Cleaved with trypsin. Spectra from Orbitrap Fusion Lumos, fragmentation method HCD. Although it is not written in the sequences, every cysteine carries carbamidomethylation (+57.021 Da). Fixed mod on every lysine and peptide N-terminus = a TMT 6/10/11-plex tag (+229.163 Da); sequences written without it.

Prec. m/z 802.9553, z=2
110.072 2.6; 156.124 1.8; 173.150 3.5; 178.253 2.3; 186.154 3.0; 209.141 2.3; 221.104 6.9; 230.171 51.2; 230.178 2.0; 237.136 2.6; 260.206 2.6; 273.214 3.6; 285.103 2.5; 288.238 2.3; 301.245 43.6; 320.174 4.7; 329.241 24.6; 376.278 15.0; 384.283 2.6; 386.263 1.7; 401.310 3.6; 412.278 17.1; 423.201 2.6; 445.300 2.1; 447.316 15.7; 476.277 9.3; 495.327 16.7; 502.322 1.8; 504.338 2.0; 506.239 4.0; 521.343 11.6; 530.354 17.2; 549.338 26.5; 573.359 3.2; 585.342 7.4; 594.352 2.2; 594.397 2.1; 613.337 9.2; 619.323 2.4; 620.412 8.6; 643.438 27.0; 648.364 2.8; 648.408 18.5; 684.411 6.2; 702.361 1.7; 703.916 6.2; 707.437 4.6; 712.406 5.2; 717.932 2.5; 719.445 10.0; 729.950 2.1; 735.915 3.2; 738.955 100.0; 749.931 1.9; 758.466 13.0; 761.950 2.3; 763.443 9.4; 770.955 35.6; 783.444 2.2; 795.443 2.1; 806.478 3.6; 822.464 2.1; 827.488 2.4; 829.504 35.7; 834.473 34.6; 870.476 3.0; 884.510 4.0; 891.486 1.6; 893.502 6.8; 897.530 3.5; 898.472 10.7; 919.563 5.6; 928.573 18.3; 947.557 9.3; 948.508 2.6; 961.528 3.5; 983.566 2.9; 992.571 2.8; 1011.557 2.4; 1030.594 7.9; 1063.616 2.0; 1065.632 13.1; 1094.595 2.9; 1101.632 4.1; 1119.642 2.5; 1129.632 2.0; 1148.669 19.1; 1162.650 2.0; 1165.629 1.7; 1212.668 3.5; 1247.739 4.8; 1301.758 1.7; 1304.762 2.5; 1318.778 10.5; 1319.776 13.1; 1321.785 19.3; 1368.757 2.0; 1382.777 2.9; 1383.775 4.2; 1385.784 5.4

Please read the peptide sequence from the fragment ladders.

Charge 2+ and m/z 802.9553 put the neutral mass of the precursor at 1603.896 Da.

y ladder (C-terminus first), start = water + proton (19.018):
y1 376.278: +357.260 = K(+229.16)
y2 447.316: +71.038 = A
y3 594.352: +147.036 = M(+15.99)
y4 707.437: +113.085 = L/I
y5 822.464: +115.027 = D
y6 893.502: +71.038 = A
y7 992.571: +99.069 = V
y8 1129.632: +137.061 = H
Taking the last y ion from MH+ leaves 475.27 = possibly M(+15.99) + V, after taking off the terminal +229.16 (order not shown)

For the b series, read from the N-terminus and start from a proton (1.007):
b1 329.241: +328.234 = V with the terminal +229.16
b2 476.277: +147.036 = M(+15.99)
b3 613.337: +137.060 = H
b4 712.406: +99.069 = V
b5 783.444: +71.038 = A
b6 898.472: +115.028 = D
b7 1011.557: +113.085 = L/I
Remaining mass between the last b ion and MH+ - H2O: 575.34 = a gap (residues unknown)

The match is the peptide VM(+15.99)HVADLM(+15.99)AK. Its calculated mass is 1603.883 Da. The steps do not tell L from I, so the letters chosen there are not shown by the ladders.

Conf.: near certain, 99%
Peak labels:
230.171  cleaved tag
301.245  a1
829.504  y6-CH4SO
770.955  parent-CH4SO(2+)
834.473  b6-CH4SO
643.438  y4-CH4SO
549.338  b3-CH4SO
329.241  b1
648.408  b4-CH4SO
928.573  y7-CH4SO
530.354  y3-CH4SO
412.278  b2-CH4SO
447.316  y2
376.278  y1
1065.632  y8-CH4SO
758.466  y5-CH4SO
898.472  b6
719.445  b5-CH4SO
947.557  b7-CH4SO
476.277  b2
613.337  b3
585.342  a3
893.502  y6
684.411  a4
712.406  b4
707.437  y4
1212.668  y9-CH4SO
870.476  a6
983.566  a7
1094.595  b8-CH4SO
992.571  y7
110.072  Imm-H
1011.557  b7
783.444  b5
594.352  y3
822.464  y5
1129.632  y8
1165.629  b9-CH4SO